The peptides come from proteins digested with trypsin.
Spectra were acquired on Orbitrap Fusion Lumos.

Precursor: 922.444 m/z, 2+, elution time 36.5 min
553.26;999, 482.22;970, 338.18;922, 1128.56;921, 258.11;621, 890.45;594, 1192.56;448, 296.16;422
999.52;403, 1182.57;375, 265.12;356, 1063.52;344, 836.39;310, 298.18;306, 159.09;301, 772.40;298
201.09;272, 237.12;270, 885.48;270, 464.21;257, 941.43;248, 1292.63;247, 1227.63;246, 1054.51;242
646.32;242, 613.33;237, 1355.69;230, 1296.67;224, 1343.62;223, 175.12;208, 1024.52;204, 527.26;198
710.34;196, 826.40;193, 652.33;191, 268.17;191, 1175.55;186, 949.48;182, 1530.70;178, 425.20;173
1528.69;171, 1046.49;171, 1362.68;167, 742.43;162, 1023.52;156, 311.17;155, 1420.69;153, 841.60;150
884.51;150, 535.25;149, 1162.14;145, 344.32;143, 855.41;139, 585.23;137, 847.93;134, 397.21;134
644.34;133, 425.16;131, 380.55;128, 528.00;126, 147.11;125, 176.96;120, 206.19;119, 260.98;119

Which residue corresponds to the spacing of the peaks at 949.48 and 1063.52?
Observed difference: 114.04. Matching residue: asparagine (N). Residue mass: 114.04.

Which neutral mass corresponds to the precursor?
Applying (m/z − 1.00728) × 2 yields 1842.873 Da.

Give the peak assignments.
y(1) (147.11) | y(6) (836.39) | y(7) (949.48) | y(8) (1063.52) | y(9) (1192.56) | y(10)^2 (646.32) | y(11) (1362.68) | y(12)^2 (710.34) | b(3) (296.16) | b(4) (425.20) | b(5) (482.22) | b(6) (553.26) | b(7) (652.33) | y(5)-64 (644.34) | y(6)-64 (772.40) | y(7)-64 (885.48) | y(8)-64 (999.52) | y(8)-17 (1046.49) | y(9)-64 (1128.56) | y(9)-17 (1175.55) | y(10)-64 (1227.63) | y(12)-64 (1355.69) | y(13)-18 (1530.70) | b(5)-18 (464.21) | b(6)-18 (535.25) | a(3) (268.17) | a(4) (397.21) | precursor-64^2 (890.45) | internal-AEG (258.11)

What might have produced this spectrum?
(-17.03)-QLAEGAVENLQEEM(+15.99)RK
Confidence: high
Alternatives: n/a

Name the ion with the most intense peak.
Assignment for m/z 553.26: b(6), i.e. the first 6 residues (QLAEGA), charge 1+.

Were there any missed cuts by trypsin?
The sequence shows 1: after R15.